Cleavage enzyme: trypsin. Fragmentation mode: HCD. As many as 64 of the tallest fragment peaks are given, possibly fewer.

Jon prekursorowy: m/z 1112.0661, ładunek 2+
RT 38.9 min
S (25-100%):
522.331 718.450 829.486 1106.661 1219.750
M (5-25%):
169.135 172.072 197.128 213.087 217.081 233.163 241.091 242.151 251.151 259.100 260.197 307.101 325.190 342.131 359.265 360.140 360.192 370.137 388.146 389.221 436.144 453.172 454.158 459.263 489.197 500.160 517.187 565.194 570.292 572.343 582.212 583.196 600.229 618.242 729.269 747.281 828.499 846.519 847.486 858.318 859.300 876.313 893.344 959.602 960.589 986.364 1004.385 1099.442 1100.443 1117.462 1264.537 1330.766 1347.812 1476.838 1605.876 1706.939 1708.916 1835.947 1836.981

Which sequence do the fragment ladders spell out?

From precursor m/z 1112.0661 and charge 2+, the neutral mass comes to 2222.118 Da.

y ladder from the C-terminus, baseline water + proton = 19.018:
y2 260.197: +241.179 = a gap that fits K + L/I (order open)
y3 359.265: +99.068 = V
y4 522.331: +163.066 = Y
y6 718.450: +196.119 = a gap that fits P + V (order open)
y7 846.519: +128.069 = Q
y8 959.602: +113.083 = L/I
y9 1106.661: +147.059 = F
y10 1219.750: +113.089 = L/I
y11 1347.812: +128.062 = Q
y12 1476.838: +129.026 = E
y13 1605.876: +129.038 = E
y14 1706.939: +101.063 = T
Subtracting the last y ion from MH+: 516.19 = a stretch of undetermined residues

b series read N-terminus first; origin at a proton (1.007):
b2 172.072: +171.065 = a gap that fits G + N (order open)
b3 259.100: +87.028 = S
b4 388.146: +129.046 = E
b5 517.187: +129.041 = E
b6 618.242: +101.055 = T
b7 747.281: +129.039 = E
b8 876.313: +129.032 = E
b9 1004.385: +128.072 = Q
b10 1117.462: +113.077 = L/I
b11 1264.537: +147.075 = F

Sequence with mass gaps: [171.065 Da]SEETEEQLFLQ[196.119 Da]YV[241.179 Da]. Each L may be isoleucine.

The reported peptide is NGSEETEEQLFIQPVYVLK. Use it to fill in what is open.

Gap 171.065 -> NG (171.064)
Gap 196.119 -> PV (196.121)
Gap 241.179 -> LK (241.179)
The peptide's calculated mass is 2222.111 Da.

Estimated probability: 0.99
Fragment ions: 260.197 = y2+; 359.265 = y3+; 522.331 = y4+; 718.450 = y6+; 846.519 = y7+; 959.602 = y8+; 1106.661 = y9+; 1219.750 = y10+; 1347.812 = y11+; 1476.838 = y12+; 1605.876 = y13+; 1706.939 = y14+; 1835.947 = y15+; 172.072 = b2+; 259.100 = b3+; 388.146 = b4+; 517.187 = b5+; 618.242 = b6+; 747.281 = b7+; 876.313 = b8+; 1004.385 = b9+; 1117.462 = b10+; 1264.537 = b11+; 829.486 = y7-NH3+; 1330.766 = y11-NH3+; 241.091 = b3-H2O+; 370.137 = b4-H2O+; 500.160 = b5-NH3+; 600.229 = b6-H2O+; 729.269 = b7-H2O+; 858.318 = b8-H2O+; 859.300 = b8-NH3+; 986.364 = b9-H2O+; 1099.442 = b10-H2O+; 1100.443 = b10-NH3+; 489.197 = a5+; 169.135 = int. PV-CO; 197.128 = int. PV; 217.081 = int. SE; 242.151 = int. QL; 342.131 = int. EET-H2O; 360.140 = int. EET; 360.192 = int. PVY; 389.221 = int. QLF; 459.263 = int. PVYV; 572.343 = int. PVYVL